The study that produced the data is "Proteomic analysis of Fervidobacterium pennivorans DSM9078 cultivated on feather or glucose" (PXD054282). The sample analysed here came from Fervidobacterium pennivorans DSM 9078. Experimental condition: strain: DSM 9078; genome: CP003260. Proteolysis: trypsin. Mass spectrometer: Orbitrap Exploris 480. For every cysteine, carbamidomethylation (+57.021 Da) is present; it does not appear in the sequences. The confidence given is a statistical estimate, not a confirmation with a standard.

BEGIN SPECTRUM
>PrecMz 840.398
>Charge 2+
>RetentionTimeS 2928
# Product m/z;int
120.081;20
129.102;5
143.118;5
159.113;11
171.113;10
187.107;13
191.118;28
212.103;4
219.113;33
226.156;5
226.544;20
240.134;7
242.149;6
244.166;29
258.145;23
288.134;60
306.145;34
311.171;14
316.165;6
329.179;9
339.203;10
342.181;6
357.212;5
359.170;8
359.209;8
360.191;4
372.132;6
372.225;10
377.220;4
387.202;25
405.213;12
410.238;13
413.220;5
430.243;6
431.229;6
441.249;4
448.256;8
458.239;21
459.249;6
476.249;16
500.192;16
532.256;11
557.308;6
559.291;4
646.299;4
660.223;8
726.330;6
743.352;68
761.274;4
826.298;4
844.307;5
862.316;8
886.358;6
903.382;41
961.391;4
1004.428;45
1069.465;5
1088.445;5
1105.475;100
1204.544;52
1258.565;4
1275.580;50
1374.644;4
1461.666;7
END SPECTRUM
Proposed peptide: AFSVAVTTCPNCGAPK
Match confidence: almost certain
Modifications: only the fixed ones
Chemical formula: C71H114N20O23S2
Bond coverage: 12 of 15
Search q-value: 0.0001
Source protein: Large ribosomal subunit protein bL32 (rpmF, H9UCB4)
Organism: Fervidobacterium pennivorans
Precursor neutral mass: 1678.781 Da
Explained peaks: 120.08 is immonium F; 129.10 is y1-H2O; 143.12 is internal-VA-CO; 159.11 is internal-SV-CO; 171.11 is internal-VA; 187.11 is internal-SV; 191.12 is a2; 212.10 is internal-PN; 219.11 is b2; 226.16 is y2-H2O; 240.13 is internal-SVA-H2O; 244.17 is y2; 258.15 is internal-SVA; 288.13 is b3-H2O; 306.15 is b3; 357.21 is internal-SVAV; 372.13 is internal-CPN; 372.23 is y4; 377.22 is a4; 387.20 is b4-H2O; 405.21 is b4; 448.26 is a5; 458.24 is b5-H2O; 476.25 is b5; 500.19 is internal-PNCGA; 532.26 is y5; 557.31 is b6-H2O; 646.30 is y6; 726.33 is y7-NH3; 743.35 is y7; 886.36 is y8-NH3; 903.38 is y8; 1004.43 is y9; 1088.45 is y10-NH3; 1105.48 is y10; 1204.54 is y11; 1258.57 is y12-NH3; 1275.58 is y12; 1374.64 is y13